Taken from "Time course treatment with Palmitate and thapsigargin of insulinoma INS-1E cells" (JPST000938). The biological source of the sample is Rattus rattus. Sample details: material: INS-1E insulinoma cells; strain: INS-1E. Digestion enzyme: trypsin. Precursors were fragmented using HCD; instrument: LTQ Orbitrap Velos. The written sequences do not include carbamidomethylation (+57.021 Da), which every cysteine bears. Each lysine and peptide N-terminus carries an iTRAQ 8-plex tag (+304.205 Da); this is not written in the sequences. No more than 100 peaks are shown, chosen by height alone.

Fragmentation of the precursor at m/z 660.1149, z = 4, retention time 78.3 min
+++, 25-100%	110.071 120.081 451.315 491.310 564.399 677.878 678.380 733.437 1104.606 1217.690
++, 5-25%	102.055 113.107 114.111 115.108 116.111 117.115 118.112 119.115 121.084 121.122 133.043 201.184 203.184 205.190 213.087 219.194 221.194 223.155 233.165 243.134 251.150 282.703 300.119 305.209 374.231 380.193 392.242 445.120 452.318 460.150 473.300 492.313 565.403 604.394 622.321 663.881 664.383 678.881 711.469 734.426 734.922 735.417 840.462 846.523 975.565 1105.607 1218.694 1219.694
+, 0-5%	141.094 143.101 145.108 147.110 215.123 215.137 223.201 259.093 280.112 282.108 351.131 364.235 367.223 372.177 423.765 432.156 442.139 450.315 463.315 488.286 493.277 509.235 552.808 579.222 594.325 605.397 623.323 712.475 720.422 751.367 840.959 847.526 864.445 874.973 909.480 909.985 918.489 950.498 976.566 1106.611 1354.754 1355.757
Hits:
* SVIELEELHLPDSCFLK (prob. 99%)
Mods: only the fixed ones; Intensity explained: 74%; Measured neutral mass: 2636.430 Da
Identified fragments: 102.055 (imm(E)); 110.071 (imm(H)); 113.107 (tag reporter); 114.111 (tag reporter); 115.108 (tag reporter); 116.111 (tag reporter); 117.115 (tag reporter); 118.112 (tag reporter); 119.115 (tag reporter); 121.122 (tag reporter); 133.043 (imm(C(cam))); 213.087 (int PD); 215.137 (int IE-CO); 223.155 (int LH-CO); 243.134 (int IE); 251.150 (int LH); 259.093 (int EE); 282.108 (int PDS-H2O); 282.703 (y2^2); 300.119 (int PDS); 305.209 (tag ion); 364.235 (int LHL); 372.177 (int ELE); 380.193 (int ELH); 392.242 (b1); 451.315 (y1); 452.318 (y1+i); 460.150 (int PDSC); 463.315 (a2); 473.300 (b2-H2O); 491.310 (b2); 492.313 (b2+i); 493.277 (int ELHL); 509.235 (int EELH); 564.399 (y2); 565.403 (y2+i); 604.394 (b3); 605.397 (b3+i); 677.878 (b9^2); 678.380 (b9^2+i); 678.881 (b9^2+2i); 711.469 (y3); 712.475 (y3+i); 733.437 (b4); 734.426 (b10^2); 734.922 (b10^2+i); 735.417 (b10^2+2i); 840.462 (b12^2); 840.959 (b12^2+i); 846.523 (b5); 847.526 (b5+i); 874.973 (b13-H2O^2); 975.565 (b6); 976.566 (b6+i); 1104.606 (b7); 1105.607 (b7+i); 1106.611 (b7+2i); 1217.690 (b8); 1218.694 (b8+i); 1219.694 (b8+2i); 1354.754 (b9); 1355.757 (b9+i)